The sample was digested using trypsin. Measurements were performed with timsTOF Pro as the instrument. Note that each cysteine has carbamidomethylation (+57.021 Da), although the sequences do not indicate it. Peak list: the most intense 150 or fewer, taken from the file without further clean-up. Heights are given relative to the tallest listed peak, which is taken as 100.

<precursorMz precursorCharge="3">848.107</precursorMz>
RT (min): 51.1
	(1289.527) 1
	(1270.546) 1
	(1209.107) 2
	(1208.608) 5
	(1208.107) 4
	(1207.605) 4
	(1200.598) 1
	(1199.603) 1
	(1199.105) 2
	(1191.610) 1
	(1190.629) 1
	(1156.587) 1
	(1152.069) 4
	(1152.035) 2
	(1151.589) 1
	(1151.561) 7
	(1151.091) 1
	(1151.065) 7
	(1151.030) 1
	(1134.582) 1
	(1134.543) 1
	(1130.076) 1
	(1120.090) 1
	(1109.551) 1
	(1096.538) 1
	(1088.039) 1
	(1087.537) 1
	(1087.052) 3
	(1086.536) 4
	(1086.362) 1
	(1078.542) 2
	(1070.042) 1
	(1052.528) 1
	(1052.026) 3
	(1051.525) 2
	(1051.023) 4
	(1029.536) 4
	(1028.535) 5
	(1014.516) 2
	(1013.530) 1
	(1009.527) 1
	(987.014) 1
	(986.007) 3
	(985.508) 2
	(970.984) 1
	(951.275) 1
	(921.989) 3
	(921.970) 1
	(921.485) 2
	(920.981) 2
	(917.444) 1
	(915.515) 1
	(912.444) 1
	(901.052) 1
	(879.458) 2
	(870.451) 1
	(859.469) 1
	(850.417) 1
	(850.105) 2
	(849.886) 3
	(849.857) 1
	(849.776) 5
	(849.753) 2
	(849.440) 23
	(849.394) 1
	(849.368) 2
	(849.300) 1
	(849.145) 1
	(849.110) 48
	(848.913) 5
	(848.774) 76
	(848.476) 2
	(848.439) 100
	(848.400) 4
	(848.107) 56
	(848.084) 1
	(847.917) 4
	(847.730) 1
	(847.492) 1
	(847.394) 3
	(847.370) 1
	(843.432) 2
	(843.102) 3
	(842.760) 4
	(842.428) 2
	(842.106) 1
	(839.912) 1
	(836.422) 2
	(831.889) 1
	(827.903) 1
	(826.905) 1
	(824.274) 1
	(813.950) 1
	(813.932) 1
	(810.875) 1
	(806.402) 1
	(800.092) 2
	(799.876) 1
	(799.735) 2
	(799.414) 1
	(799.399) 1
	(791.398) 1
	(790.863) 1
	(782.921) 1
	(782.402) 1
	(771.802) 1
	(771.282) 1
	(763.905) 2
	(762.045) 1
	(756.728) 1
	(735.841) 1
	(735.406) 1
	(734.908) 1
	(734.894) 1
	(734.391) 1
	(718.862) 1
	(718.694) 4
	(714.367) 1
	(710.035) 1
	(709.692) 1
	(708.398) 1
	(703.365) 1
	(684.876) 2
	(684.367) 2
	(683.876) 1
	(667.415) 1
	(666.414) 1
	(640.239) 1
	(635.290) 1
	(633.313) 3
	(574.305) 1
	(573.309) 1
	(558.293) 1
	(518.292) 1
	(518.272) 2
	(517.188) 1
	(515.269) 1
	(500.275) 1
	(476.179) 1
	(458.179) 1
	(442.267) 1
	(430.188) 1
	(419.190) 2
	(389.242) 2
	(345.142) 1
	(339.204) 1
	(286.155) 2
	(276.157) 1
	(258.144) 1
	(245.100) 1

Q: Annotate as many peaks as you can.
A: 276.16: y2, 389.24: y3, 518.29: y4, 633.31: y5, 714.37: y11(2+), 763.91: y12(2+), 870.45: y14(2+), 920.98: y15(2+), 985.51: y16(2+), 1051.02: y17(2+), 1086.54: y18(2+), 1151.07: y19(2+), 1207.61: y20(2+), 442.27: b4, 573.31: b5, 917.44: b8, 558.29: b10(2+), 258.14: y2-H2O, 500.28: y4-H2O, 1199.11: y20-NH3(2+), 842.11: precursor-H2O(3+), 842.43: precursor-NH3(3+), 848.11: precursor(3+), 345.14: int ETN, 476.18: int METN, 842.76: precursor-NH3(3+) iso1, 848.44: precursor(3+) iso1, 848.77: precursor(3+) iso2, 849.11: precursor(3+) iso3, 921.49: y15(2+) iso1, 921.99: y15(2+) iso2, 986.01: y16(2+) iso1, 1051.53: y17(2+) iso1, 1052.03: y17(2+) iso2, 1052.53: y17(2+) iso3, 1151.56: y19(2+) iso1, 1152.07: y19(2+) iso2, 1199.60: y20-NH3(2+) iso1, 1208.11: y20(2+) iso1, 1208.61: y20(2+) iso2, 1209.11: y20(2+) iso3

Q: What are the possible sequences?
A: KLEAMETNVVQYRPHIDELEK [0.99]

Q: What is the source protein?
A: Uncharacterized protein (XAT740_LOCUS13639, A0A814HG20, Adineta ricciae), residues 696 to 716; the same sequence is also encoded elsewhere (other genes: 2).